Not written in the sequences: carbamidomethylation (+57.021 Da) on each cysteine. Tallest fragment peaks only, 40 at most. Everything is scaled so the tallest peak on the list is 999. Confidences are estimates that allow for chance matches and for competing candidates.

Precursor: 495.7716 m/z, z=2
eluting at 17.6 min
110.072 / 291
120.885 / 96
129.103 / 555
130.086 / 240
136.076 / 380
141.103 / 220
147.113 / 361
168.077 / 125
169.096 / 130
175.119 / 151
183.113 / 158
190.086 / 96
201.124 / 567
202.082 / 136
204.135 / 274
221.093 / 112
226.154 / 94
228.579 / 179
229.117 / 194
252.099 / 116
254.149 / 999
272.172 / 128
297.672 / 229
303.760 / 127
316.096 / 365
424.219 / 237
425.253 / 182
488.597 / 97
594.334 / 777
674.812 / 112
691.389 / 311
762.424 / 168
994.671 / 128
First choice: EVAPPPQPR
ID confidence: near certain
Modified residues: none | Formula: C44H71N13O13 | Calculated monoisotopic mass: 989.5294 Da | Explained intensity: 30% | Bonds covered: 5 of 8 | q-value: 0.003 | Protein's organism: Drosophila melanogaster | Precursor neutral mass: 989.529 Da | Order not shown by the fragments: E1-V2, P5-Q7
Peak identities: 175.119 y1, 201.124 a2, 229.117 b2, 272.172 y2, 297.672 y5 2+, 594.334 y5, 691.389 y6, 762.424 y7

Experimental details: organism=Drosophila melanogaster. The sample: extract: affinity pull-down. Enzyme: trypsin. Recorded with HCD fragmentation (instrument: Q Exactive).